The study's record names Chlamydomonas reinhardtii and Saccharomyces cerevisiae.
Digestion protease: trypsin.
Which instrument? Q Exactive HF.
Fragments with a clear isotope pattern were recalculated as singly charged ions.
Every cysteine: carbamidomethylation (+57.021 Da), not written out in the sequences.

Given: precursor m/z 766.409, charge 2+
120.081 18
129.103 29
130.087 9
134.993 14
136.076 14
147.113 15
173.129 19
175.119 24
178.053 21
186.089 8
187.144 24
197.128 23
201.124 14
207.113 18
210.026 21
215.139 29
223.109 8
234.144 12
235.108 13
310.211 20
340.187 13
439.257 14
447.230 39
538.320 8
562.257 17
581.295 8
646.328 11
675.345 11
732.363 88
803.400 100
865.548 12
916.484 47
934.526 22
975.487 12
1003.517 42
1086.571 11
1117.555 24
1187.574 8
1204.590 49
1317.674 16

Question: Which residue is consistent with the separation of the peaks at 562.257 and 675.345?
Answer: Gap of 113.088 observed, consistent with residue mass 113.084 for leucine or isoleucine (L/I).

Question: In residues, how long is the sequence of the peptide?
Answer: 15 amino acid residues.

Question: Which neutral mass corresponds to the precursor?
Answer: It comes to 1530.803 Da, via (m/z − 1.00728) × 2.

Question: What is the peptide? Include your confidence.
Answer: ITLSNSLAGLDSNAR (99%)

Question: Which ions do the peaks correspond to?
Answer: 173.129 is int(LS-CO), 175.119 is y1, 186.089 is int(NA), 187.144 is a2, 197.128 is b2-H2O, 201.124 is int(LS), 215.139 is b2, 310.211 is b3-H2O, 447.230 is y4, 562.257 is y5, 675.345 is y6, 732.363 is y7, 803.400 is y8, 916.484 is y9, 1003.517 is y10, 1117.555 is y11, 1187.574 is y12-NH3, 1204.590 is y12, 1317.674 is y13

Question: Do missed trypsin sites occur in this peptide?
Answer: Count: 0.

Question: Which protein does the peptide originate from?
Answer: 2-acyl-1-lysophosphatidylinositol acyltransferase (CST26, P38226, Saccharomyces cerevisiae), residues 169 to 183.

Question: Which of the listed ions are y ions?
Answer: y1, y4, y5, y6, y7, y8, y9, y10, y11, y12 and y13.